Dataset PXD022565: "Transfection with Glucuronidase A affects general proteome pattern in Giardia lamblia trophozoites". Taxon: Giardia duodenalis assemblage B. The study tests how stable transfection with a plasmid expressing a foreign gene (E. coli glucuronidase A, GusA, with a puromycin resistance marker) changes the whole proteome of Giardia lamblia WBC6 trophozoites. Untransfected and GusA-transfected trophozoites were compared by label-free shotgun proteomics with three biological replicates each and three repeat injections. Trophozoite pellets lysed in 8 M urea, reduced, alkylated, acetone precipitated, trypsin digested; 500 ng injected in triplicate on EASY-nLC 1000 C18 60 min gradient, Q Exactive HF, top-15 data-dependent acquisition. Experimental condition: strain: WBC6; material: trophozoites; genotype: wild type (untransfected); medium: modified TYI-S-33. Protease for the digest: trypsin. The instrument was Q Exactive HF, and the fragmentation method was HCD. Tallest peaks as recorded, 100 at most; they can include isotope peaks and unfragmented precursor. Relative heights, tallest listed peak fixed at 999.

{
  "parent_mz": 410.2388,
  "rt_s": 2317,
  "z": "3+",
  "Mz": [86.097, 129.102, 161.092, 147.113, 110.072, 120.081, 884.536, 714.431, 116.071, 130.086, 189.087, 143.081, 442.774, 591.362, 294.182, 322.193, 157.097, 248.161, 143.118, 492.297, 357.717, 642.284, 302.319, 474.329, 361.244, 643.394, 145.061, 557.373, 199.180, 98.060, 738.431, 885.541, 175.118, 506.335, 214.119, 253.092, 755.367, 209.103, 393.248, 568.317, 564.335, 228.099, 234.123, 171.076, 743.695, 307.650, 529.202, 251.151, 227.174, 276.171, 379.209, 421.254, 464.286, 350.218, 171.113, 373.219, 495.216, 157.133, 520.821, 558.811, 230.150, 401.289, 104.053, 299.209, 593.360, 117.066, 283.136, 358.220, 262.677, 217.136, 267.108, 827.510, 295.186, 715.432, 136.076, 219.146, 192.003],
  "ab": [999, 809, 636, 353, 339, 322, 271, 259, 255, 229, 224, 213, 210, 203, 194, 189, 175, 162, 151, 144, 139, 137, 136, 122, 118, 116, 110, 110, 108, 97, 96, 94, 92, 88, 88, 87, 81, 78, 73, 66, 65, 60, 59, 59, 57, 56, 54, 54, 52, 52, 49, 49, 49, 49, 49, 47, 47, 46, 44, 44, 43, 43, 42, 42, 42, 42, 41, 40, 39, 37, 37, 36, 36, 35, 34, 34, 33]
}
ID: TSGVGLAHLVFK, near certain
Modified residues: none; Bonds covered: 11 of 11; Protein's organism: Giardia duodenalis; Residues whose order the peaks leave open: none
Peak annotations: L/I immonium 86.10, H immonium 110.07, internal SG-CO 117.07, F immonium 120.08, y1-H2O 129.10, y1-NH3 130.09, internal GL-CO 143.12, internal SG 145.06, y1 147.11, internal GV 157.10, a2 161.09, b2-H2O 171.08, internal GL 171.11, b2 189.09, internal AH 209.10, internal GVG 214.12, b3-H2O 228.10, internal HL 251.15, y2-H2O 276.17, y2 294.18, y2 M+1 295.19, internal HLV 350.22, y6++ 357.72, y6++ M+1 358.22, internal GLAH 379.21, y3 393.25, internal AHLV 421.25, y8++ 442.77, y9++ 492.30, y4 506.34, y10++ 520.82, y11++ 564.34, b7-H2O 568.32, y5 643.39, y6 714.43, y6 M+1 715.43, y7 827.51, y8 884.54, y8 M+1 885.54